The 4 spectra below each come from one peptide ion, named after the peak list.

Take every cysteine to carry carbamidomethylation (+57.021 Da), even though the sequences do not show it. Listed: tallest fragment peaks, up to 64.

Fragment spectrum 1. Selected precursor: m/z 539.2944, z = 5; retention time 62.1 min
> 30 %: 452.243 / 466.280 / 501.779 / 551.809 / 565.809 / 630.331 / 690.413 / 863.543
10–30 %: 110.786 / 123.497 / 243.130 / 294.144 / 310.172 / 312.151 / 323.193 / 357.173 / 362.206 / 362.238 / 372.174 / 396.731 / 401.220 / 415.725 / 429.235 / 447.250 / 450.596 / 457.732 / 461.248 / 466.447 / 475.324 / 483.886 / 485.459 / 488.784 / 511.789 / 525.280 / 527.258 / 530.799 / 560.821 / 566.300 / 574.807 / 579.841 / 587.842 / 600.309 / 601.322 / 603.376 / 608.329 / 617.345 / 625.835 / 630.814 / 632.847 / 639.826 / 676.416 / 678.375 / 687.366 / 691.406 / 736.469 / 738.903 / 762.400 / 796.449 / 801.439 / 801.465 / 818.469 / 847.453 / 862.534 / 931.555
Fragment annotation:
243.130 → int(EL)
312.151 → b3-H2O
357.173 → int(VQE)
362.238 → y3
372.174 → int(ELE)
401.220 → y7-NH3++
452.243 → b8-H2O++
461.248 → b8++
466.280 → y8++
475.324 → y4
501.779 → b9-H2O++
530.799 → y9++
565.809 → b10-H2O++
566.300 → b10-NH3++
574.807 → b10++
603.376 → y5
630.331 → b11-H2O++
630.814 → b11-NH3++
687.366 → b12-NH3++
690.413 → y6
801.439 → y7-NH3
818.469 → y7
847.453 → b7-NH3
931.555 → y8
Best match: EVTQLRHGVQELEIELQSQLSKK, 0.90
Formula: C116H198N34O39
Calculated mass: 2691.4555 Da
Mass error: -7.4 ppm
Order not shown by the fragments: E1-G8, V9-Q10, E11-I14, S21-K23

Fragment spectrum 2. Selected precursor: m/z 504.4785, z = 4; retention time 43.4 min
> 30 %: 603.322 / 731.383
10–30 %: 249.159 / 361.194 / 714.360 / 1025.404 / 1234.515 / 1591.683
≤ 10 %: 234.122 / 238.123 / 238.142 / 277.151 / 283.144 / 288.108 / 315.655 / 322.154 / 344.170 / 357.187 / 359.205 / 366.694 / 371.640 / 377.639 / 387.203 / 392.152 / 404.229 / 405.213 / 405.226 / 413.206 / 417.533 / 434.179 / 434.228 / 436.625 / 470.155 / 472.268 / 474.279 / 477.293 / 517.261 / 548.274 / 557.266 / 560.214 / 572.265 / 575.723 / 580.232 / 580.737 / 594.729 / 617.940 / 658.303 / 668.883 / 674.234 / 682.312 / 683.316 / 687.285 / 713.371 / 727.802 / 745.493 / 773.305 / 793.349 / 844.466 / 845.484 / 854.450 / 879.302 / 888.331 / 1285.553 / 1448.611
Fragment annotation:
283.144 → a2
387.203 → y3-NH3
404.229 → y3
580.737 → b9-NH3++
617.940 → y15+++
658.303 → b5-H2O
682.312 → y5
727.802 → y12++
1234.515 → b10
1448.611 → b12
1591.683 → y13
Best match: YFLHDDRDDGVDYWAK, 0.90
Formula: C92H123N23O29
Calculated mass: 2013.8857 Da
Mass error: -0.4 ppm
Order not shown by the fragments: F2-L3, D5-G10, W14-K16

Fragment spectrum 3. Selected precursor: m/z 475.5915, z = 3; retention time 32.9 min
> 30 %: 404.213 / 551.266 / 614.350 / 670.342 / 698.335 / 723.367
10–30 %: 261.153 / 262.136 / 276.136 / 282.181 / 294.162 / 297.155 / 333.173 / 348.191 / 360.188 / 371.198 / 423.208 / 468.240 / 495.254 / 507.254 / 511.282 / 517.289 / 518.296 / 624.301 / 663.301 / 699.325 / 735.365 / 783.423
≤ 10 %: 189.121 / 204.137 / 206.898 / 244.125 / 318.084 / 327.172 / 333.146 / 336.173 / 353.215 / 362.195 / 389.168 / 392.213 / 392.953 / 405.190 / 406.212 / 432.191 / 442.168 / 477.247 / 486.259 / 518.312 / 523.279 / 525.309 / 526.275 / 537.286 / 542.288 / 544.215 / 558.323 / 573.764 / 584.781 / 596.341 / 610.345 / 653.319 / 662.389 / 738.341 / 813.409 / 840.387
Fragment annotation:
244.125 → y2-H2O
262.136 → y2
276.136 → b4++
282.181 → int(PIA)
294.162 → b2
333.173 → y3
353.215 → int(PIAA)
404.213 → y4
405.190 → b3-H2O
406.212 → b6++
423.208 → b3
468.240 → int(PIAAD)
511.282 → b8++
517.289 → y5
551.266 → b4
596.341 → y6-H2O
614.350 → y6
670.342 → a5
698.335 → b5
Best match: RHEQFIPIAADK, 0.99
Formula: C64H101N19O18
Calculated mass: 1423.7572 Da
Mass error: -3.2 ppm
Order not shown by the fragments: R1-H2, D11-K12

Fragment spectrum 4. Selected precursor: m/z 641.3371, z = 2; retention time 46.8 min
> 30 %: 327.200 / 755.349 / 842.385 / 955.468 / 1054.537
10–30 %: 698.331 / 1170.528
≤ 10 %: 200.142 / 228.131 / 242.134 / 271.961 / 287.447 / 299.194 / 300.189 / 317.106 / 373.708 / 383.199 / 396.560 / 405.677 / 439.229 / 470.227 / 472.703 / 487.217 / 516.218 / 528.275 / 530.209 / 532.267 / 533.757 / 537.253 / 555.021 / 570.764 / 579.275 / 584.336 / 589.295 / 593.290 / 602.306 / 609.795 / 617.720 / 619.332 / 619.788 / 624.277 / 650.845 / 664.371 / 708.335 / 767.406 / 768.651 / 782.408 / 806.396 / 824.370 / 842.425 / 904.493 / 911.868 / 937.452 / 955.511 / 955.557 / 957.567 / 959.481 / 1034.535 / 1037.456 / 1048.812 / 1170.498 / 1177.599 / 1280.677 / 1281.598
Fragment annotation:
200.142 → a2
228.131 → b2
300.189 → int(VLS)
327.200 → b3
537.253 → y4-NH3
584.336 → b6
624.277 → y5-NH3
698.331 → y6
755.349 → y7
824.370 → y8-H2O
842.385 → y8
937.452 → y9-H2O
955.468 → y9
1054.537 → y10
Best match: NIVLSGGSTMFR, 0.90
Formula: C55H92N16O17S
Calculated mass: 1280.6547 Da
Mass error: +3.9 ppm
Order not shown by the fragments: N1-I2, G7-R12

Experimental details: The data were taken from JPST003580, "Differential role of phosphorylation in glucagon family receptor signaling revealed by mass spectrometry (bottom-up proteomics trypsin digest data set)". Species of origin: Homo sapiens. The study asks which C-terminal tail residues of glucagon-family class B1 GPCRs (GCGR, GIPR, GLP-1R) become phosphorylated after agonist stimulation. In this bottom-up dataset, HEK293-derived cells transiently expressing FLAG-tagged GCGR or GIPR were stimulated for 10 min with 1 µM native peptide agonist or DMSO vehicle. In a further GCGR experiment, cells were treated with a biotinylated agonist or antagonist and the receptor was enriched on streptavidin. Receptors were immunoprecipitated or enriched and digested with trypsin for phosphopeptide quantification. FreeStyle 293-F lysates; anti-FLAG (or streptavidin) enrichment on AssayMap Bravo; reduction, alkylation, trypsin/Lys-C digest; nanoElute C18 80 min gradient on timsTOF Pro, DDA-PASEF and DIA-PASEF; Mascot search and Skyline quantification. The digesting enzyme was trypsin.